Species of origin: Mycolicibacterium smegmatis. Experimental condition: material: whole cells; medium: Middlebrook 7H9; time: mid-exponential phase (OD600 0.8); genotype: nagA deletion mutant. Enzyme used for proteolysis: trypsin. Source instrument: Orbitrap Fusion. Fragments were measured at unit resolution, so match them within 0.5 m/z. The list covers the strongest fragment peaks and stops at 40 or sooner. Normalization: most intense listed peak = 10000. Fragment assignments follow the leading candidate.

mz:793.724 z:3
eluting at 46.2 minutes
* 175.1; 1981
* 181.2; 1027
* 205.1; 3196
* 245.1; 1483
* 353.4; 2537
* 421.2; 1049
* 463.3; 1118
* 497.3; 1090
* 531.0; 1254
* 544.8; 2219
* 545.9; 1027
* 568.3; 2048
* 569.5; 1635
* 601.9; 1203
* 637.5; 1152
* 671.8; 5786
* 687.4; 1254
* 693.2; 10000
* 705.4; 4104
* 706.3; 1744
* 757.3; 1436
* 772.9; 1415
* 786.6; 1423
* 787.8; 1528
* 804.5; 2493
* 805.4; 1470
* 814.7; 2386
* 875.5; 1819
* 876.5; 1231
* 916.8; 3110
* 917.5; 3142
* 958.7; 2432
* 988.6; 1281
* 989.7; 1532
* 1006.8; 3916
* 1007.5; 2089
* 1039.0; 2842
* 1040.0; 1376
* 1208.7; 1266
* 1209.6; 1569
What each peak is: 175.1: y1+, 497.3: y4+, 568.3: y5+, 705.4: y6+, 353.4: y6++, 804.5: y7+, 875.5: y8+, 988.6: y9+, 1208.7: y11+, 757.3: y14++, 814.7: y16++, 916.8: y18++, 205.1: b2+, 687.4: b14-H2O++ or y6-H2O+, 787.8: precursor-H2O+++, 706.3: y6+ isotope, 805.4: y7+ isotope, 876.5: y8+ isotope
Suggested sequence: FGVPM(+15.99)GFGGPHAGYLAVHANHAR [0.99]
Modifications: oxidation on M5; Bonds covered: 12 of 22; Source protein: Glycine dehydrogenase (decarboxylating) (gcvP, A0QYF7); Residues: 278-300; Taxon: Mycolicibacterium smegmatis; Residues the ladder does not order: F1-G2, V3-M5, G6-F7, P10-A12, G13-Y14, N20-A22